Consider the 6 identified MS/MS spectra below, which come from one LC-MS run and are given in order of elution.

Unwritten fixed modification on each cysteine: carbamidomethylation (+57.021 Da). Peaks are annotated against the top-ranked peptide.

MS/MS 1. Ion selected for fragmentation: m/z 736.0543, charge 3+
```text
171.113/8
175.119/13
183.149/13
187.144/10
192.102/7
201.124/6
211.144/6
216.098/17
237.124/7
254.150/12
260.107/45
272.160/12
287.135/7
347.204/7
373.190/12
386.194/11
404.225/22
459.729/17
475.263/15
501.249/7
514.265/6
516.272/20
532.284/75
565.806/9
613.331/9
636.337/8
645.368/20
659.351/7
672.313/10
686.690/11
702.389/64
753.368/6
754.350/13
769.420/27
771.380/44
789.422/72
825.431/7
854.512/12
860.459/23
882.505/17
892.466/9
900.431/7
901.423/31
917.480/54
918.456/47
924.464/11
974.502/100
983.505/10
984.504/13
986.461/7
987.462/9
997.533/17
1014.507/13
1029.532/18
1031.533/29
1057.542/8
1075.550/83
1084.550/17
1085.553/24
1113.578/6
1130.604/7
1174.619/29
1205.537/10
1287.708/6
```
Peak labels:
y(1) 175.119
y(3) 347.204
y(4) 404.225
y(5) 475.263
y(6) 532.284
y(7) 645.368
y(8) 702.389
y(9) 789.422
y(10) 860.459
y(11) 917.480
y(12) 974.502
y(13) 1075.550
y(14) 1174.619
y(15) 1287.708
b(2) 260.107
b(3) 373.190
b(4) 501.249
b(6) 672.313
b(7) 771.380
b(8) 918.456
b(9) 1031.533
b(10) 1130.604
y(13)-18 1057.542
b(7)-18 753.368
b(7)-17 754.350
b(8)-17 901.423
b(9)-17 1014.507
b(10)-17 1113.578
int GL 171.113
int VT 201.124
int TGG 216.098
int TGGA 287.135
Sequences that fit: {"MQIQGNVFIVTGGASGLGAGTAR via the M+1 peak": "very high, 99%"}
Theoretical neutral mass: 2204.1372 Da; Intensity explained: 70%; Organism: Cupriavidus necator

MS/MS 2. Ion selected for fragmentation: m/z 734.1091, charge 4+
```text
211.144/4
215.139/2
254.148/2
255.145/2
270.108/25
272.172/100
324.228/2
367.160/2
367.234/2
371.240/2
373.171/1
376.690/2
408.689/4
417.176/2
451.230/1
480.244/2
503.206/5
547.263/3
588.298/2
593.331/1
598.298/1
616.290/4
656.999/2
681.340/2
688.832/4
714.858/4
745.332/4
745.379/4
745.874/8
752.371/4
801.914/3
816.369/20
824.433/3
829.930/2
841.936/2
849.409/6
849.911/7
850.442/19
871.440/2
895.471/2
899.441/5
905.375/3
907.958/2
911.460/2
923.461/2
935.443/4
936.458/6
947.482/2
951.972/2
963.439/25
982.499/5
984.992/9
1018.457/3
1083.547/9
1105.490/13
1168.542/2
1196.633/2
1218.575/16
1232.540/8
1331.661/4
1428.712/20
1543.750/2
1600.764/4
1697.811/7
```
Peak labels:
y(2) 272.172
y(11)(2+) 688.832
y(12)(2+) 745.379
y(13)(2+) 801.914
y(14)(2+) 850.442
y(15)(2+) 907.958
y(16)(2+) 936.458
y(17)(2+) 984.992
y(17)(3+) 656.999
b(4) 503.206
b(5) 616.290
b(6) 745.332
b(6)(2+) 373.171
b(7) 816.369
b(7)(2+) 408.689
b(8) 963.439
b(11) 1232.540
y(2)-17 255.145
y(14)-17(2+) 841.936
y(15)-17(2+) 899.441
b(6)-64 681.340
b(7)-64 752.371
b(11)-64 1168.542
a(5) 588.298
a(8) 935.443
int PI 211.144
int PGD 270.108
int PIL 324.228
int PGDP 367.160
int FPGD 417.176
int AHIE 451.230
int PGDPI 480.244
int DFQR 547.263
int PGDPIL 593.331
y(12)(2+)+i 745.874
Sequences that fit: {"M[Oxidation]FAHIEAFPGDPILSLNEDFQRDPR via the M+2 peak": "very high, 99%"}
Theoretical neutral mass: 2930.4021 Da; Intensity explained: 69%; Organism: Cupriavidus necator

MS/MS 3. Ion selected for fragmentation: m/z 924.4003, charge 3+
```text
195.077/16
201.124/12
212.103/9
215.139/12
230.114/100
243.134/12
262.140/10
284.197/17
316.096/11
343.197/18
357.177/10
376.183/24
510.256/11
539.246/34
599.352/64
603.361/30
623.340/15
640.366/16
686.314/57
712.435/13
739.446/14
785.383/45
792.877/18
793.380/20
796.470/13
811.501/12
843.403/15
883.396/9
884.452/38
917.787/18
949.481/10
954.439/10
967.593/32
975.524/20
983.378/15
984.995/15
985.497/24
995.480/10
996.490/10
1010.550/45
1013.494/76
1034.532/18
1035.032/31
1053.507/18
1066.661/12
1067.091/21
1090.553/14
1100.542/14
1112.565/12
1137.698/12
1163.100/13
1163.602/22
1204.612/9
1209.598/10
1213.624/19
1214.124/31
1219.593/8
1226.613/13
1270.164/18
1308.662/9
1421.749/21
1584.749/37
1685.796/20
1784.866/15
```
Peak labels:
y(2) 262.140
y(3) 376.183
y(4) 539.246
y(5) 686.314
y(6) 785.383
y(7) 884.452
y(8) 1013.494
y(9) 1112.565
y(10) 1226.613
b(9) 983.378
y(8)-18 995.480
b(3)-18 316.096
y(8)-18+i 996.490
Sequences that fit: {"DSMGDSLNYLEDGM[Oxidation]NVEVVFYNDK via the M+1 peak": "high, 90%"}
Theoretical neutral mass: 2769.1786 Da; Intensity explained: 26%; Organism: Cupriavidus necator

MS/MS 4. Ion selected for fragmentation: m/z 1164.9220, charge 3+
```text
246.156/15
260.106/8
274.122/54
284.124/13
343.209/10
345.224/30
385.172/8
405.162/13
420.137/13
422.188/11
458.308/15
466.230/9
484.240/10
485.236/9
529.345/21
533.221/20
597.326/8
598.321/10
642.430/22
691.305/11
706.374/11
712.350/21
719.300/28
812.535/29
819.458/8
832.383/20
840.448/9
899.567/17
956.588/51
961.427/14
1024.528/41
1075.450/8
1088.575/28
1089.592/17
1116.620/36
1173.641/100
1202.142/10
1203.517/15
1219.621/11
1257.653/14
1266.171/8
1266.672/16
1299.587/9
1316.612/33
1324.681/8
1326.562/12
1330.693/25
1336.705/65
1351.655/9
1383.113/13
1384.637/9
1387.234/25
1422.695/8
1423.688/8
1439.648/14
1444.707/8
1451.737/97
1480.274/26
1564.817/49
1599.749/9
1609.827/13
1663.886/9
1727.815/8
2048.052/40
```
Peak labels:
y(2) 246.156
y(3) 345.224
y(4) 458.308
y(5) 529.345
y(6) 642.430
y(8) 812.535
y(9) 899.567
y(10) 956.588
y(11) 1116.620
y(12) 1173.641
y(13) 1336.705
y(14) 1451.737
y(15) 1564.817
y(16) 1663.886
y(20) 2048.052
y(20)(2+) 1024.528
y(21)(2+) 1088.575
y(23)(2+) 1202.142
y(24)(2+) 1266.171
y(25)(2+) 1330.693
y(26)(2+) 1387.234
y(27)(2+) 1480.274
y(29)(2+) 1609.827
b(2) 274.122
b(3) 405.162
b(4) 533.221
b(5) 719.300
b(6) 832.383
b(7) 961.427
b(9) 1203.517
b(10) 1316.612
b(11) 1444.707
b(14) 1727.815
y(24)-17(2+) 1257.653
b(10)-17 1299.587
a(5) 691.305
int MQ 260.106
int PGE 284.124
int PGET 385.172
int CMQ 420.137
int PGETV 484.240
int LEQN 485.236
int PGETVL 597.326
y(24)(2+)+i 1266.672
Sequences that fit: {"LCMQWLEQNLKPGETVLDYGCGSGILAIVAR via the M+1 peak": "very high, 99%"}
Theoretical neutral mass: 3490.7411 Da; Intensity explained: 84%; Organism: Cupriavidus necator

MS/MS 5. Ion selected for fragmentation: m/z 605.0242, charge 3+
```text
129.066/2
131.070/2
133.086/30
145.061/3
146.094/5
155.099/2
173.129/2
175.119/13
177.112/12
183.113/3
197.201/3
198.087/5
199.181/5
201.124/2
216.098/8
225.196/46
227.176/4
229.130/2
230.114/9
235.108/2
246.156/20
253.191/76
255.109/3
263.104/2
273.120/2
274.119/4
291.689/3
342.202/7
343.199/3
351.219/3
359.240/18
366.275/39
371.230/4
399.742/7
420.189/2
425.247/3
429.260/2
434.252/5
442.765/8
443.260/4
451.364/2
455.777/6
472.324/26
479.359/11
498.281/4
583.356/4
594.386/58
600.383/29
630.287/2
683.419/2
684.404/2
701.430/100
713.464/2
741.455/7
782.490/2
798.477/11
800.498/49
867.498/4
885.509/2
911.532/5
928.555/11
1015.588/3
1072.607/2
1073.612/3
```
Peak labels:
y(1) 175.119
y(2) 246.156
y(3) 359.240
y(4) 472.324
y(5) 600.383
y(6) 701.430
y(6)(2+) 351.219
y(7) 800.498
y(8) 928.555
y(9) 1015.588
y(10) 1072.607
b(2) 253.191
b(3) 366.275
b(4) 479.359
b(5) 594.386
b(6) 741.455
b(7) 798.477
b(8) 885.509
y(2)-17 229.130
y(5)-17 583.356
y(6)-18 683.419
y(6)-17 684.404
y(7)-18 782.490
y(8)-17 911.532
y(8)-18(2+) 455.777
b(8)-18 867.498
a(2) 225.196
a(4) 451.364
a(6) 713.464
int GS 145.061
int VT-28 173.129
int VT-18 183.113
int SQ-18 198.087
int LI-28 199.181
int VT 201.124
int SQ 216.098
int LI 227.176
int TQ 230.114
int DF-28 235.108
int GSQ-18 255.109
int DF 263.104
int GSQ 273.120
int ILD 342.202
int TQL 343.199
int FGSQ 420.189
y(10)+i 1073.612
Sequences that fit: {"[Delta:H(2)C(2)]-ILILDFGSQVTQLIAR": "high, 90%"}
Theoretical neutral mass: 1812.0509 Da; Precursor mass error: -0.1 ppm; Intensity explained: 86%; Organism: Cupriavidus necator

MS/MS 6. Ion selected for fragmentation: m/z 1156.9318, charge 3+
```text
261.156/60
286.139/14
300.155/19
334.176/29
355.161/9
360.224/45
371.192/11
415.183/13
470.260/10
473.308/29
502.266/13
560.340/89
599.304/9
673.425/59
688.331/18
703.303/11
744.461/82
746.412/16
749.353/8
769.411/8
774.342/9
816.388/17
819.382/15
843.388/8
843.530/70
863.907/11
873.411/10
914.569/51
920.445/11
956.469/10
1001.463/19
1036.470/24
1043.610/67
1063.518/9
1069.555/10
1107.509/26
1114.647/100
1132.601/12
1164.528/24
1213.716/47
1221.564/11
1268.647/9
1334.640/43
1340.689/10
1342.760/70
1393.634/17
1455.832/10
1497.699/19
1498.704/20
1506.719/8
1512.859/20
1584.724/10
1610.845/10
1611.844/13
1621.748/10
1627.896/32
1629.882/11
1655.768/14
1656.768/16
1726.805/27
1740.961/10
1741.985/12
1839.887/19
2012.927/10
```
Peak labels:
y(3) 261.156
y(4) 360.224
y(5) 473.308
y(6) 560.340
y(7) 673.425
y(8) 744.461
y(9) 843.530
y(10) 914.569
y(11) 1043.610
y(12) 1114.647
y(13) 1213.716
y(14) 1342.760
y(15) 1455.832
y(16) 1512.859
y(17) 1627.896
y(18) 1740.961
b(3) 334.176
b(5) 502.266
b(7) 688.331
b(9) 816.388
b(10) 873.411
b(11) 1036.470
b(12) 1107.509
b(13) 1164.528
b(14) 1221.564
b(15) 1334.640
b(16) 1497.699
b(17) 1584.724
b(18) 1655.768
b(19) 1726.805
b(20) 1839.887
int IDG 286.139
int AID 300.155
int PAGE 355.161
int AAID 371.192
int DGIE 415.183
b(16)+i 1498.704
b(18)+i 1656.768
Sequences that fit: {"GLYPAGEGAGYAGGIYSAAIDGIEVAEAVALSIVGGK via the M+2 peak": "very high, 99%"}
Theoretical neutral mass: 3465.7668 Da; Intensity explained: 81%; Organism: Cupriavidus necator

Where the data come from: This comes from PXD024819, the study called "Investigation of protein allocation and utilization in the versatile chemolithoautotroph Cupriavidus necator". The sample analysed here came from Cupriavidus necator H16. Bead-beating lysis in urea/TEAB, DTT reduction, chloroacetamide alkylation, Lys-C and trypsin digestion, SPE cleanup; nanoLC C18 (50 cm) 90 min gradient on Q Exactive HF, data-dependent top-8 acquisition, label-free. Sample details: strain: H16 (DSM 428); genome: GCA_000009285.2; material: whole cells; setting: chemostat steady state; medium: minimal medium, ammonium limitation (fructose carbon source); dilution rate: 0.20 per hour. The proteins had been digested by trypsin. For these measurements the instrument was Q Exactive HF and fragmentation was done by HCD.